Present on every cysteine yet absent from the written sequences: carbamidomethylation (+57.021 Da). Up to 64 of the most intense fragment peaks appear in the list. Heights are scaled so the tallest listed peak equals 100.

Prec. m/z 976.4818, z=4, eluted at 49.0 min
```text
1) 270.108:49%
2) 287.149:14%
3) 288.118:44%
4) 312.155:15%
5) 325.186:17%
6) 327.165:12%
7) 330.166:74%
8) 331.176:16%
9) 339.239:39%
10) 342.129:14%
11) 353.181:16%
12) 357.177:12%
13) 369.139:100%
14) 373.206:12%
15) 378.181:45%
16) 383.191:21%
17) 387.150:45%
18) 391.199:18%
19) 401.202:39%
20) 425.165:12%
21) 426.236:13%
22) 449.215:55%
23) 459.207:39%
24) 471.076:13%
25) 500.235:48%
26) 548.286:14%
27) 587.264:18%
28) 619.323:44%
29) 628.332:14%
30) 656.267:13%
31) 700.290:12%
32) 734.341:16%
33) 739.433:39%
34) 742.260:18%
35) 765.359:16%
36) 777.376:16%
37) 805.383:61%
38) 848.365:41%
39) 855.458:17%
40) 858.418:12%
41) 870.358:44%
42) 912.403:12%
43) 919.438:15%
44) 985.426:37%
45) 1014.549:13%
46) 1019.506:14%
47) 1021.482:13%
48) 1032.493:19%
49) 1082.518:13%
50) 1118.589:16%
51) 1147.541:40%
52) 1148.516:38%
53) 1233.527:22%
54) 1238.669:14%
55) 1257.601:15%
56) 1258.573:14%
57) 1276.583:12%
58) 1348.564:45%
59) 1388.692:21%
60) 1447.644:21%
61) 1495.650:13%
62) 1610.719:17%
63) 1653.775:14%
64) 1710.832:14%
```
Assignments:
internal EEQ-H2O: 369.14
b(3): 330.17
internal GTE-H2O: 270.11
internal IEEQ: 500.24
y(12): 1348.56
internal EEQ: 387.15
internal GTE: 288.12
y(8): 848.37
internal IKP: 339.24
b(4): 459.21
internal LGTE: 401.20
y(9): 985.43
y(13): 1447.64
internal NLY: 391.20
b(5): 587.26
b(16)^2: 855.46
y(14): 1610.72
b(3)-H2O: 312.16
internal PSSIDK: 628.33
b(10)-H2O: 1082.52
b(8): 858.42
Candidate: SIEEQLGTEIKPIPSSIDKNLYVAEYHSESGEDKP - highly likely, 90%
Chemical formula: C171H268N42O62
Bond coverage: 10 of 34
Protein: ATP-dependent RNA helicase ddx6 (ddx6, P54824)
Species: Xenopus laevis
Residues whose order the peaks leave open: S1-E3, L6-T8, E9-S16, I17-L21, A24-Y26, S28-P35

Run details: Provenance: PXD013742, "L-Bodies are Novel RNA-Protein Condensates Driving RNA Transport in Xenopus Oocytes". Sample from Xenopus laevis. The sample: material: oocyte lysate, cross-linked, size-exclusion void-volume fractions; time: stage II oocyte. Protease: trypsin. The instrument in this experiment was Q Exactive.